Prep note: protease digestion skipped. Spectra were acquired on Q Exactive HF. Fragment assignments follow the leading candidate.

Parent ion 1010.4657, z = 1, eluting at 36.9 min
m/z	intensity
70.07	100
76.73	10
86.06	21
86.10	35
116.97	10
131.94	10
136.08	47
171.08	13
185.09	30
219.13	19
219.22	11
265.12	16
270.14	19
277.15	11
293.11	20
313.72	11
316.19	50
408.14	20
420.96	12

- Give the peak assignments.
  y2+ +SI 219.13
y3+ +P 316.19
b2+ +YE 293.11
b3+ +D 408.14
a2+ 265.12
PS internal 185.09
immonium P 70.07
immonium L/I 86.10
immonium Y 136.08

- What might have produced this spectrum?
  1. YEDSSLPSI (98%)

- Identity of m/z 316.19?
  At m/z 316.19: y3+, corresponding to the last 3 residues (PSI), charge 1+.

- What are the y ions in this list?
  y2 and y3.

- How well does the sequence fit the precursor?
  Theoretical m/z = 1010.4677, thus error = -2.0 ppm.